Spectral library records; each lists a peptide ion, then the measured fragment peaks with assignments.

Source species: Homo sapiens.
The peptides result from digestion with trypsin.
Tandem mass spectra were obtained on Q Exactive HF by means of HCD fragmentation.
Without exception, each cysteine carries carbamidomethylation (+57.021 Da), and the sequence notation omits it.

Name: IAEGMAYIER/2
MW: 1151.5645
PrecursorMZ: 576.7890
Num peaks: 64
120.081 71
120.085 6
129.102 17
130.086 12
132.102 25
136.076 31 immonium Y
147.113 15
156.077 12
157.134 59 a2
159.091 6
159.113 10
166.053 8
171.076 6
173.092 7
173.128 75
175.119 33 y1
176.107 14
182.081 6
185.128 47 b2
185.165 8
187.108 8
188.071 7
197.129 6
201.088 6
201.123 52
204.134 7
215.139 18
219.149 6
221.128 13
239.106 90
242.152 6
243.133 24
244.092 7
251.103 26
258.108 15 internal-AEG
263.106 14
279.135 6
285.010 15
299.061 7
300.100 7
304.162 9 y2
314.208 6
350.183 7
355.070 33
355.143 12
389.150 10 internal-AEGM
417.247 17 y3
429.209 9
446.236 23
547.283 23
580.309 25 y4
651.345 46 y5
710.347 60
773.052 6
782.385 12 y6
821.383 8
822.375 7 y7-NH3
839.398 100
909.445 9
950.444 7 y8-H2O
951.435 6
952.473 32
968.450 64 y8
1039.488 51 y9
Estimated confidence: 99%

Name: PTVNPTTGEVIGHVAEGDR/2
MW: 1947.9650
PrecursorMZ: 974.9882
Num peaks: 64
120.081 6
166.053 100
168.049 12
171.113 11 a2
175.118 6 y1
181.097 10 b2-H2O
199.108 17 b2
199.180 13
201.123 11
215.139 13
227.175 9
230.077 17
257.430 6
279.137 51
280.165 12 b3-H2O
281.133 11
340.147 7
343.162 7
345.105 24
347.168 9 y3
394.169 8
406.124 6
412.219 20 b4
437.287 9
458.188 13
465.282 17
489.942 6
547.245 8 y5
597.294 21
606.300 13
639.834 9
640.332 11
646.258 7
676.379 8
719.310 9
769.382 17 y15 2+
826.397 7 y16 2+
840.399 19 y8
842.389 7
939.477 16
953.480 17 y9
966.980 6
996.488 7 b10
1052.549 13 y10
1109.541 11
1110.542 23
1181.594 9 y11
1186.469 7
1193.585 13
1203.492 13
1210.588 8
1211.593 20
1225.913 6
1238.617 25 y12
1296.674 9
1323.680 9
1324.676 13
1339.674 16 y13
1440.711 23 y14
1447.435 6
1537.757 54 y15
1651.792 14 y16
1668.775 15
1669.776 17
Estimated confidence: 99%

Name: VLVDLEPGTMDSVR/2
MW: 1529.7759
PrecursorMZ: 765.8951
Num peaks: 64
120.081 13
129.102 14
133.060 22
136.076 11
147.113 8
156.077 11
159.092 12
169.061 7
175.119 13 y1
185.165 25 a2
187.108 8
212.103 6
213.087 9
213.159 31 b2
215.103 8
215.139 11
226.083 11
229.119 12
239.104 22
240.098 14
243.109 16
243.134 11
244.092 12
257.124 15
261.119 11
283.104 7
325.187 17
328.187 19 internal-LVD
337.115 9
358.161 7 internal-DLE
361.220 8 y3
368.156 8
371.166 11
372.151 8
385.185 8
389.178 8
394.134 6
403.230 6
427.256 7 b4
441.198 18
457.229 9 internal-VDLE
459.213 7
484.252 9
499.226 6
505.168 6
512.346 6
514.250 6
551.258 15
572.239 10
581.306 6
590.249 6
664.340 8
666.285 10
690.326 6 y6-H2O
696.330 8
713.358 14
779.371 16
862.408 100 y8
862.511 7
878.439 23
991.445 11 y9
1104.539 11 y10
1219.566 19 y11
1318.644 12 y12
Estimated confidence: 99%

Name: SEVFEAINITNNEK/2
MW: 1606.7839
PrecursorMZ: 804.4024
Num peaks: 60
120.081 48 immonium F
129.102 31 y1-H2O
136.076 80
146.060 10
147.113 41 y1
179.586 10
183.481 10
185.091 11
189.087 26 a2
200.067 10
216.097 11
217.082 100 b2
219.149 15
225.045 10
226.119 13
233.128 31
239.106 24
246.124 17
247.143 11
249.124 13
250.118 54
261.086 54
262.126 13
274.119 50
277.119 18
278.113 73
278.861 9
316.150 55 b3
347.134 11
348.157 23 internal-FEA
365.145 27
470.555 11
471.226 10
490.255 14
504.243 18 y4
553.216 11
605.289 47 y5
611.287 12
622.310 18
718.371 16 y6
753.360 13
815.388 12 y7-NH3
819.432 20
832.420 45 y7
867.187 11
945.504 22 y8
961.221 11
981.480 22
982.496 41
1016.540 26 y9
1084.480 11
1145.573 38 y10
1157.571 13
1158.559 13
1242.610 22
1243.599 48
1292.658 20 y11
1329.648 16
1330.642 23
1463.136 11
Estimated confidence: 99%

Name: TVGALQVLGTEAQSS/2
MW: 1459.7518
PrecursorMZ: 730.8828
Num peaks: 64
120.081 13
129.102 11
131.118 4
133.060 4
133.076 4
136.076 11
144.081 7
147.113 6
159.076 4
159.092 8
173.128 32 a2
175.071 7 y2-H2O
175.119 5
177.087 4
183.112 5 b2-H2O
185.164 12
187.143 5
193.082 12 y2
199.071 4
200.103 7
201.123 18 b2
213.160 23
213.693 4
215.139 4
216.098 7
221.095 7
228.135 4 internal-VGA
229.118 7
229.158 26
237.091 6
239.106 100
242.149 9 internal-GAL
255.138 9
257.153 25
258.144 7 b3
281.222 4
303.129 7 y3-H2O
322.508 4
326.243 6
328.187 8
329.182 8 b4
341.218 4 internal-LQV
342.201 15
395.263 4
420.129 4
424.257 9 b5-H2O
441.271 23
493.236 29
526.361 6
551.257 6
564.264 4
570.326 5 b6
651.387 4 b7-H2O
664.350 6
669.398 7 b7
717.244 4
779.364 7
828.065 7
839.508 4 b9
844.386 4
845.198 4
878.437 16
891.444 6 y9
1236.578 4
Estimated confidence: 99%

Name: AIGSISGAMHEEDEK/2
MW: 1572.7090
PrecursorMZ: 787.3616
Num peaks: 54
120.081 10
129.102 21 y1-H2O
130.069 10
136.076 23
147.113 13 y1
157.133 100 a2
162.755 6
171.113 11 internal-IG
173.128 15 internal-SI-CO
175.119 12
185.128 48 b2
199.109 8
201.123 8 internal-SI
215.139 12
235.403 7
239.106 55
240.134 16
242.150 22 b3
258.145 26 y2-H2O
276.155 25 y2
311.139 7
311.171 44 b4-H2O
327.166 9
329.181 38 b4
369.212 7
458.261 17
566.731 16 y10 2+
567.287 11
623.274 12 y11 2+
649.266 16 y5
686.295 9 y13-H2O 2+
695.303 16 y13 2+
695.803 19 y13 2+ 13C
721.331 16
768.469 29
769.339 10
769.457 16
837.458 13
857.311 12
917.364 14 y7
923.464 15
970.497 21
986.355 15
988.398 15 y8
1045.428 33 y9
1054.506 10 b11
1114.449 23 y10-H2O
1132.458 95 y10
1167.520 9
1245.548 20 y11
1332.593 10
1389.594 45 y13
1557.644 8
1565.169 10
Estimated confidence: 99%